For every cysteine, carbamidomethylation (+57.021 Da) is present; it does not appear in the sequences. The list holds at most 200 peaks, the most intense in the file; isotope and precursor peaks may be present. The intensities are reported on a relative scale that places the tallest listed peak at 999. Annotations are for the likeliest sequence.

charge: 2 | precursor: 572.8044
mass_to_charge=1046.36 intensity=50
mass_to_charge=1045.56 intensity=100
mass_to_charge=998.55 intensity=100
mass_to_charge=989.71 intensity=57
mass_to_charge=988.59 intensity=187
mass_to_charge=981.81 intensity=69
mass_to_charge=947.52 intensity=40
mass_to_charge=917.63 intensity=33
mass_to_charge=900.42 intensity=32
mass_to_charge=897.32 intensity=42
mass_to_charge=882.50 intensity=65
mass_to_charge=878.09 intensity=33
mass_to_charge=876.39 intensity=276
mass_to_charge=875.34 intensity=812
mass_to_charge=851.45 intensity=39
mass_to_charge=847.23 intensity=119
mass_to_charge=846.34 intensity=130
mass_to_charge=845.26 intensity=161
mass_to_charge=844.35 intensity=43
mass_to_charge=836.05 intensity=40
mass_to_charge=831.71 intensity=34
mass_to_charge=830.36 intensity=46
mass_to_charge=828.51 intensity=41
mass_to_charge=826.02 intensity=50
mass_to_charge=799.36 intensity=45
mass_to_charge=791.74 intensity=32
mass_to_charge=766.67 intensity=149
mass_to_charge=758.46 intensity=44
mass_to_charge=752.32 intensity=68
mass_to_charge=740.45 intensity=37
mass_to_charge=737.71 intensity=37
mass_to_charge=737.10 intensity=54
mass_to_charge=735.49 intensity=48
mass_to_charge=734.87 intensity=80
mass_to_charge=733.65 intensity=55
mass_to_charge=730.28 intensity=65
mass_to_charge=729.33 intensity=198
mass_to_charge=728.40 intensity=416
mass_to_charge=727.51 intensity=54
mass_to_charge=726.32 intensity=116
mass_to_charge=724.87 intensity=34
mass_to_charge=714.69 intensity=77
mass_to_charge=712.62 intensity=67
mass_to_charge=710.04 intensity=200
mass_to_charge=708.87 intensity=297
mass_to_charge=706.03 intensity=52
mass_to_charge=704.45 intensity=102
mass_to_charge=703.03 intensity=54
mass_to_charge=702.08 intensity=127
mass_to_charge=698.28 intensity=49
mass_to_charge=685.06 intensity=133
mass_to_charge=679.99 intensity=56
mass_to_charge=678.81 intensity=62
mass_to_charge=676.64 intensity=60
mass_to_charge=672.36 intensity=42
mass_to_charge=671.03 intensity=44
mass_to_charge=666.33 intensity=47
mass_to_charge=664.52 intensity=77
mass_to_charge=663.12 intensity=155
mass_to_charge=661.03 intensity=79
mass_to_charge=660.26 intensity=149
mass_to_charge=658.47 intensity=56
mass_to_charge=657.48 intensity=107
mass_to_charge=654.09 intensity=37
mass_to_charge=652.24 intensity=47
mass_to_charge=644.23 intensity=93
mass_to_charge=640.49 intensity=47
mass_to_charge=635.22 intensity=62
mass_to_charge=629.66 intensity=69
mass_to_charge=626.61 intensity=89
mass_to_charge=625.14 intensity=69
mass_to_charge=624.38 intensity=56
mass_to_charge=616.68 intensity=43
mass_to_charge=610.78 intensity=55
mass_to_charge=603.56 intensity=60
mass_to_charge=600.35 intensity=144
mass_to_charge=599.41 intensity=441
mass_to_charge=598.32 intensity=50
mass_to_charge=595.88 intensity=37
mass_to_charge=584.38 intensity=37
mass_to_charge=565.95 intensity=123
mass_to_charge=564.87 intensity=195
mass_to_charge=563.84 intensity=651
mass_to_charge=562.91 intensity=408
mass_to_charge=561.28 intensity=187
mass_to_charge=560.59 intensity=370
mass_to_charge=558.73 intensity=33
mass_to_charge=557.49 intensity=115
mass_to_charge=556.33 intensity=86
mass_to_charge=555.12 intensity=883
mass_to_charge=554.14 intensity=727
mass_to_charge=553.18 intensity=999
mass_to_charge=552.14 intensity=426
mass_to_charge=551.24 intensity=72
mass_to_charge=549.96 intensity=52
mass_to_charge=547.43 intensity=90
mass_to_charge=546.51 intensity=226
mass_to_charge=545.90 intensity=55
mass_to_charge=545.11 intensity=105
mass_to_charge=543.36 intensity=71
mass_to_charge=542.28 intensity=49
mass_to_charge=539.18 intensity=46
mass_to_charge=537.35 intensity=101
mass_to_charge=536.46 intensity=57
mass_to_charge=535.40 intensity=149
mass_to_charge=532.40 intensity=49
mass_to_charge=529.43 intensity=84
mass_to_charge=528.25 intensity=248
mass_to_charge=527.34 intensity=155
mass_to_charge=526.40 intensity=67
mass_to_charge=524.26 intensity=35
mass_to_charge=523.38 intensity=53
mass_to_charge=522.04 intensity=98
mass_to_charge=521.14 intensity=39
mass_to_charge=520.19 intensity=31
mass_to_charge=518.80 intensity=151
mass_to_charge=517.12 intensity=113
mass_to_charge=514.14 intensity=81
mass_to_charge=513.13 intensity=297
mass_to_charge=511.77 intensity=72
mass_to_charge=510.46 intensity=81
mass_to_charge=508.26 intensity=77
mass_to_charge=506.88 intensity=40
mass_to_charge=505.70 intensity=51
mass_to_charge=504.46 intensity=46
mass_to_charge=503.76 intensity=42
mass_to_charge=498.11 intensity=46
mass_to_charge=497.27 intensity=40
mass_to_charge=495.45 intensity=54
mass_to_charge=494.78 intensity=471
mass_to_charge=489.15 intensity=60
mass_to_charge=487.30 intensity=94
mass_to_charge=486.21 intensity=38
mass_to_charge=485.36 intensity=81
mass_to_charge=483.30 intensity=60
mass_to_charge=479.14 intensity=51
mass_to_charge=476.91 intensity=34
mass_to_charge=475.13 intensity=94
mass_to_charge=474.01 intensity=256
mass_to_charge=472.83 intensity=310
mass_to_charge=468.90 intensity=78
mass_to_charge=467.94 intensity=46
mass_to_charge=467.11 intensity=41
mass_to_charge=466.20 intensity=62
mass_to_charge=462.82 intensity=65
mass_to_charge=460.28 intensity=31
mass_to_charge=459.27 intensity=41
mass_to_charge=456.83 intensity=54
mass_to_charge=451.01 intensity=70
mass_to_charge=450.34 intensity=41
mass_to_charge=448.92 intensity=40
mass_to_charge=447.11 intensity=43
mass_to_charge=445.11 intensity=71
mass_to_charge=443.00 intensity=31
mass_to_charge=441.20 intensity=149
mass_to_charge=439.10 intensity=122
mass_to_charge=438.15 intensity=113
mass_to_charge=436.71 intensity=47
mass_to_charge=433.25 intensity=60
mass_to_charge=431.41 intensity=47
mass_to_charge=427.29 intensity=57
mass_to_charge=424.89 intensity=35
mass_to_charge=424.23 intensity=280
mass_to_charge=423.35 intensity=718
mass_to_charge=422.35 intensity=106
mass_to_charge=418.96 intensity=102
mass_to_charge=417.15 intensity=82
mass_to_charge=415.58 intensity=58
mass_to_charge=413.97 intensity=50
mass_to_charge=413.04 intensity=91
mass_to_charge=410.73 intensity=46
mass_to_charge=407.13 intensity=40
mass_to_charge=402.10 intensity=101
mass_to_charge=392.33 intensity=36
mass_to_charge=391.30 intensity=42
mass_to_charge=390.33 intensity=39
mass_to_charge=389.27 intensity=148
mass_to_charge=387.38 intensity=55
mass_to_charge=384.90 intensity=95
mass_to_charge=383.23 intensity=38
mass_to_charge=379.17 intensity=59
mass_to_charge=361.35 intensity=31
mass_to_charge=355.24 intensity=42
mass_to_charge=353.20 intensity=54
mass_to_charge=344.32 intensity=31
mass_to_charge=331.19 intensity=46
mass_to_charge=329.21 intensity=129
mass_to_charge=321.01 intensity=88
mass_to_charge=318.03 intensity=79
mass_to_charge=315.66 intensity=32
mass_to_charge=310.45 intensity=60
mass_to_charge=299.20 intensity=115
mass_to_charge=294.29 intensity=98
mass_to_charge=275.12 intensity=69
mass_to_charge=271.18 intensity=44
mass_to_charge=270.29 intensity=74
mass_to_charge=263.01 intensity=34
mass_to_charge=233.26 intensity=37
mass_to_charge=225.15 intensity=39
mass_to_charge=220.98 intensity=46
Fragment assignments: 875.34 is y(7) | 423.35 is y(3)-H2O | 563.84 is prec-H2O^2 | 494.78 is y(8)^2 | 599.41 is y(5) | 728.40 is y(6) | 424.23 is y(3)-H2O M+1 | 876.39 is y(7) M+1 | 729.33 is y(6) M+1 | 988.59 is y(8) | 441.20 is y(3) | 389.27 is a(4) | 600.35 is y(5) M+1 | 704.45 is b(7) | 998.55 is b(9) | 1045.56 is y(9) | 294.29 is y(2) | 270.29 is b(3) | 989.71 is y(8) M+1 | 542.28 is y(4) | 851.45 is b(8)
Potential peptides: {"VGIFEGTFFK": 0.99}
Formula: C57H81N11O14; Theoretical neutral mass: 1143.5964 Da; Precursor mass error: -1.9 ppm; Intensity explained: 25%; Protein: DUF1995 domain-containing protein (KP509_21G047400, A0A8T2SA16); Organism: Ceratopteris richardii; Observed mass: 1143.594 Da; Stretches of unproven order: none

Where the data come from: Sample from Ceratopteris richardii. Recorded for this sample: run type: fraction series; material: frond extract; extract: native extract, size exclusion chromatography. Enzymatic digestion was performed using trypsin. Note that the instrument was Orbitrap Fusion. MS2 resolution: low (0.5 m/z tolerance).